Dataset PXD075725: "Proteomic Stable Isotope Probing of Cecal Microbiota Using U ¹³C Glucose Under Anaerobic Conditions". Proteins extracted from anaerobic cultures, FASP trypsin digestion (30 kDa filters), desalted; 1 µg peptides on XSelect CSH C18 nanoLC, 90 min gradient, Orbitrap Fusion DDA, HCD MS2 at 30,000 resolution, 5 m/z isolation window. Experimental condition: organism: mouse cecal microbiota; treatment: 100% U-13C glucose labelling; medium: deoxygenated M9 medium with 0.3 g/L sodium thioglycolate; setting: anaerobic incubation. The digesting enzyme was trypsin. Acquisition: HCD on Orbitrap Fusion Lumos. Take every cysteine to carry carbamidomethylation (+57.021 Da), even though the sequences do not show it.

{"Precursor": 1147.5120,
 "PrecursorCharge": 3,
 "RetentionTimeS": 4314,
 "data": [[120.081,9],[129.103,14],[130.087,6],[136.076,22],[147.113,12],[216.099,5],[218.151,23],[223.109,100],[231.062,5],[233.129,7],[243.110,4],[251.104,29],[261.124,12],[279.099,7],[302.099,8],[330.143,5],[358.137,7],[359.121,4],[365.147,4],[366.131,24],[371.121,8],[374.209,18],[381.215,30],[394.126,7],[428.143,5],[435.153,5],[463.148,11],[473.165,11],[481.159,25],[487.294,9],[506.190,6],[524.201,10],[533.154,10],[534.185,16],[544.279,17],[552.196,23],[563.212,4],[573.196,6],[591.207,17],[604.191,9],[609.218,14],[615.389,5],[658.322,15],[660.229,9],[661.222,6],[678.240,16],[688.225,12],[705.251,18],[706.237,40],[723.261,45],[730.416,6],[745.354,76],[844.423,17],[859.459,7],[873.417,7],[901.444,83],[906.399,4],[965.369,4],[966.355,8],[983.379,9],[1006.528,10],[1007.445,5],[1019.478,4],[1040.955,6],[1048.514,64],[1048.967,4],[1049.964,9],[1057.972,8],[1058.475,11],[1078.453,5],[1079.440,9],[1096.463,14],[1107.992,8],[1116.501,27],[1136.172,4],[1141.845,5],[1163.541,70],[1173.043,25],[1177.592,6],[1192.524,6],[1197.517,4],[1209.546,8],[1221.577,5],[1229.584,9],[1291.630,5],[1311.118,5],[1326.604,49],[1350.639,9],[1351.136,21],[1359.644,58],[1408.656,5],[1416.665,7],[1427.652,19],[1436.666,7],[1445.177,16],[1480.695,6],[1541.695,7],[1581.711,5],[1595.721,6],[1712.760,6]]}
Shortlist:
1. SYDDAGNPYIIKDEFGNNTYDFGVSNYYAK (firm, 99%)
PTMs: none | Molecular formula: C156H214N36O53 | Monoisotopic mass: 3439.5157 Da | Bonds covered: 25 of 29 | Neutral mass: 3439.514 Da | Residues whose order the peaks leave open: S1-Y2, K12-E14, G16-N17
Fragment annotation: imm. F 120.08, y1-H2O 129.10, y1-NH3 130.09, imm. Y 136.08, y1 147.11, internal NT 216.10, y2 218.15, a2 223.11, internal DD 231.06, internal PY-CO 233.13, internal AGN 243.11, b2 251.10, internal PY 261.12, internal YD 279.10, internal DDA 302.10, internal NNT 330.14, internal DAGN 358.14, internal DDAG 359.12, internal SNY 365.15, b3 366.13, internal PYI 374.21, y3 381.22, internal YDD 394.13, b4-H2O 463.15, b4 481.16, internal PYII 487.29, a5 524.20, b5-H2O 534.19, y4 544.28, b5 552.20, b6-H2O 591.21, b6 609.22, internal PYIIK 615.39, y5 658.32, b7-H2O 705.25, b7-NH3 706.24, b7 723.26, internal PYIIKD 730.42, y6 745.35, y7 844.42, y8 901.44, b9-H2O 965.37, b9-NH3 966.36, b9 983.38, b18++ 1007.45, y9 1048.51, b19-H2O++ 1048.97, b19++ 1057.97, b19++ iso1 1058.48, b10-H2O 1078.45, b10-NH3 1079.44, b10 1096.46, y19-NH3++ 1107.99, y19++ 1116.50, precursor-NH3+++ 1141.85, y10 1163.54, y20++ 1173.04, b11-NH3 1192.52, b11 1209.55, y21++ 1229.58, y22++ 1311.12, y11 1326.60, y23-H2O++ 1350.64, y23-NH3++ 1351.14, y23++ 1359.64, y24++ 1416.67, y12 1427.65, y25-NH3++ 1436.67, y25++ 1445.18, y26++ 1480.70, y13 1541.70, b14 1581.71, y28++ 1595.72, y15 1712.76